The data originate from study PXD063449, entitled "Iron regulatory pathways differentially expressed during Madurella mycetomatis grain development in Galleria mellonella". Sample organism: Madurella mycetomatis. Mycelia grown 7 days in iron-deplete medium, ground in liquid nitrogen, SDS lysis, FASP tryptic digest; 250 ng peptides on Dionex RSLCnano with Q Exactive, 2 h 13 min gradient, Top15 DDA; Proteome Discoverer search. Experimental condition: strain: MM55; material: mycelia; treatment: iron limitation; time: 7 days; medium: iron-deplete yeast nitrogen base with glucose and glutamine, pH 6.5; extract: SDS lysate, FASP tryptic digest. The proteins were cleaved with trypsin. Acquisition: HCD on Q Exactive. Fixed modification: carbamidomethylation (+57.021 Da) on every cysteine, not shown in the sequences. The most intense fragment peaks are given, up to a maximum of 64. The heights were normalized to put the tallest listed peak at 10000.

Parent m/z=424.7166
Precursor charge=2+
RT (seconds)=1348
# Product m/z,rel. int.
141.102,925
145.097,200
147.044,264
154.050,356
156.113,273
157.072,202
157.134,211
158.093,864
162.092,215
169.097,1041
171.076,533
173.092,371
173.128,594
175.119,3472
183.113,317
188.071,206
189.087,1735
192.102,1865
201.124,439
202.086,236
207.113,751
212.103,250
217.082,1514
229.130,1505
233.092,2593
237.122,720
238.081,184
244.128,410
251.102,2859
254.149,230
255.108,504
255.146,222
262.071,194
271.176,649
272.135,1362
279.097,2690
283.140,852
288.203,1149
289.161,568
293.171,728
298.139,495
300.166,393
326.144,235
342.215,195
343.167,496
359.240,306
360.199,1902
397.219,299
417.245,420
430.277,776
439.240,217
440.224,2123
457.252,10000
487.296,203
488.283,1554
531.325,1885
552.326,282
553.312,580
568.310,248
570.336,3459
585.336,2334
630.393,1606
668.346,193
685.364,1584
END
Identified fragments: 175.119 [y_1]; 289.161 [y_2]; 360.199 [y_3]; 457.252 [y_4]; 229.130 [y_4^2]; 570.336 [y_5]; 685.364 [y_6]; 279.097 [b_2]; 158.093 [y_1-NH3]; 272.135 [y_2-NH3]; 439.240 [y_4-H2O]; 440.224 [y_4-NH3]; 553.312 [y_5-NH3]; 251.102 [a_2]; 141.102 [internal PA-CO]; 169.097 [internal PA]; 283.140 [internal PAN]
Call: YDLPANR
Match probability: 99%
Lower-ranked matches: none close
Modifications: none
Explained intensity: 55%
Backbone bonds with an ion: 6 of 6
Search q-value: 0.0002
From protein: ATP-dependent RNA helicase eIF4A (MMYC01_208751, A0A175VR56)
Species: Madurella mycetomatis
Measured neutral mass: 847.419 Da
Stretches of unproven order: none